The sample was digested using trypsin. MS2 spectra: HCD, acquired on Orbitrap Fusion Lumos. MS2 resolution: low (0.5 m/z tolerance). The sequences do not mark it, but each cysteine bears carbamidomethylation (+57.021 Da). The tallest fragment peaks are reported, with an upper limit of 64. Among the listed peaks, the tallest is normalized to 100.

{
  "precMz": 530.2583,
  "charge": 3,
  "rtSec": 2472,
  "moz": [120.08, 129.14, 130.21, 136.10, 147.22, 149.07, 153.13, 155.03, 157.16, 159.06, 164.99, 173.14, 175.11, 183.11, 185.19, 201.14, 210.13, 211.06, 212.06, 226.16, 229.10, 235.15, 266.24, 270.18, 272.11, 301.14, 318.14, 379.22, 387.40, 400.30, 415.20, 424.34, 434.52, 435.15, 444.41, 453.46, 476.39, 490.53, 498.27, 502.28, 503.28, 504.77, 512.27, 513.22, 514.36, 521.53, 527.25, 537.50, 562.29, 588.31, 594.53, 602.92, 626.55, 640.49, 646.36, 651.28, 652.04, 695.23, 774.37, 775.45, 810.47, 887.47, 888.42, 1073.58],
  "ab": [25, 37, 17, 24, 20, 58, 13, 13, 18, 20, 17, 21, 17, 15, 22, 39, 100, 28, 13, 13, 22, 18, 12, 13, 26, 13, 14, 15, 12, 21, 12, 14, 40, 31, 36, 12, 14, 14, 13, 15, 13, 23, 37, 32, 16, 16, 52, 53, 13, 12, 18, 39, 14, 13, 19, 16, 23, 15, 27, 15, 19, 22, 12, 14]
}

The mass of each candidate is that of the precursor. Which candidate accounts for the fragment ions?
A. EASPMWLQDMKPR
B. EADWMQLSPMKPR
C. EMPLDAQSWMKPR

Best fit: A
b and y ions matched: 16 for A, 9 for B and 7 for C.

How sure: 99%
Peak identities: 175.11 y1; 272.11 y2; 400.30 y3; 266.24 y4(2+); 646.36 y5; 774.37 y6; 887.47 y7; 444.41 y7(2+); 1073.58 y8; 537.50 y8(2+); 602.92 y9(2+); 651.28 y10(2+); 434.52 y10(3+); 201.14 b2; 183.11 b2-H2O; 173.14 a2; 159.06 imm W; 775.45 y6 iso1; 888.42 y7 iso1